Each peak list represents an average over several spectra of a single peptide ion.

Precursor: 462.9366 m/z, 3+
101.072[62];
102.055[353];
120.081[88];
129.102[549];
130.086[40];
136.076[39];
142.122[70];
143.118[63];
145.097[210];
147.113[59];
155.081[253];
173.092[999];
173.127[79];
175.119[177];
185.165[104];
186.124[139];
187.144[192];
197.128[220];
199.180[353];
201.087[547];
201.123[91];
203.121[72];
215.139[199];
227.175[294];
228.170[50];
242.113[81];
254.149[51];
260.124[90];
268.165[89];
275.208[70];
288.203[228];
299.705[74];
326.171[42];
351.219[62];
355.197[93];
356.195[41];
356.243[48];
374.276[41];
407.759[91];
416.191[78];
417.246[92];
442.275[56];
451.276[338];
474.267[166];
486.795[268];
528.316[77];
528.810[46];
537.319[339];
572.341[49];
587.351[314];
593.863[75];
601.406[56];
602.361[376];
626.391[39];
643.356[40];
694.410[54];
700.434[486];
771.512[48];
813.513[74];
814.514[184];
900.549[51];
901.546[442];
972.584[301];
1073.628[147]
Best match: AEITASLVKE(cam)LR - 65%; AEITASLVK(cam)ELR - 35%
The site of the modification is ambiguous.
Fragment matches (best match):
a(2): 173.092
b(2): 201.087
y(7): 901.546
y(4): 602.361
E immonium: 102.055
y(9) 2+: 537.319
y(7) 2+: 451.276
y(8): 972.584
y(8) 2+: 486.795
y(2): 288.203
internal-IT-H2O: 197.128
internal-IT: 215.139
internal-IT-CO: 187.144
y(6): 814.514
y(1): 175.119
y(3): 474.267
y(9): 1073.628
y(6) 2+: 407.759
internal-SL: 201.123
internal-TAS: 260.124
internal-TAS-H2O: 242.113
internal-SL-CO: 173.127
y(9)-H2O 2+: 528.316
y(10) 2+: 593.863
y(5) 2+: 351.219
y(7)-H2O 2+: 442.275
internal-VK: 228.170
y(9)-NH3 2+: 528.810

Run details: The sample material stems from Escherichia coli. Fragmentation was done with HCD.